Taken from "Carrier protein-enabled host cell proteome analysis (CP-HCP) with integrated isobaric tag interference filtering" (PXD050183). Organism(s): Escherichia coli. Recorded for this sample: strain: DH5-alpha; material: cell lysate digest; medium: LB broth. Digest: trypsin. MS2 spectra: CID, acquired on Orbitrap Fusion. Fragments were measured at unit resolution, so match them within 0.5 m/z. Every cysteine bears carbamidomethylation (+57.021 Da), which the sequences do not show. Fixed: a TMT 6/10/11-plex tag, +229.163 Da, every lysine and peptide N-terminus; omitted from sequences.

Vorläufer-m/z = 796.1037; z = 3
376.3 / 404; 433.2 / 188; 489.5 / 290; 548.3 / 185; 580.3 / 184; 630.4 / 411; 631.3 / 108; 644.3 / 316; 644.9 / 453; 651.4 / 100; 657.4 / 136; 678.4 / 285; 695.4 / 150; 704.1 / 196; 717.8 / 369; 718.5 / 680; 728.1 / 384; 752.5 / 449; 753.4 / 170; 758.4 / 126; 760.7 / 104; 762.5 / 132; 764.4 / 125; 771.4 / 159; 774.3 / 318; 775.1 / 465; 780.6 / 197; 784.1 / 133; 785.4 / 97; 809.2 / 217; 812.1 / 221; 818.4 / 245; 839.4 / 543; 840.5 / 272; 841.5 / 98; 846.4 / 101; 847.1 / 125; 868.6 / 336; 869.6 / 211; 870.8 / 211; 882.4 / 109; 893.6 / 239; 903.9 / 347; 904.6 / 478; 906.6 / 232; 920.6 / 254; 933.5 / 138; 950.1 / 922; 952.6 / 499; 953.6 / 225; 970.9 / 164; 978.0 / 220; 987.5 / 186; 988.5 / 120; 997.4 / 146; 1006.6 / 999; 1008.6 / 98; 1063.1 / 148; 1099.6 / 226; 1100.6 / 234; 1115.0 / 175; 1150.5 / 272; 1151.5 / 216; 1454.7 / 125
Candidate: LTADQTQYHFLSGFTAK
Confidence: 99%
Other possibilities: none
Modifications: only the fixed ones
Calculated monoisotopic mass: 2385.2734 Da
Precursor mass error: +6.6 ppm
Explained intensity: 38%
Backbone bonds with an ion: 12 of 16
Source protein: Phosphoenolpyruvate carboxykinase (ATP) (pckA, Q8X733)
Residues: 374-390
Organism: Escherichia coli
Peak assignments: 376.3 = y1, 548.3 = y3, 630.4 = b4, 631.3 = b4 isotope, 644.3 = b9++, 678.4 = y4-NH3, 695.4 = y4, 717.8 = b10++, 752.5 = y5, 753.4 = y5 isotope, 758.4 = b5, 764.4 = y11++, 774.3 = b11++, 809.2 = b12-H2O++, 839.4 = y6, 840.5 = y6 isotope, 846.4 = b13++, 952.6 = y7, 953.6 = y7 isotope, 987.5 = b7, 988.5 = b7 isotope, 1099.6 = y8, 1150.5 = b8, 1151.5 = b8 isotope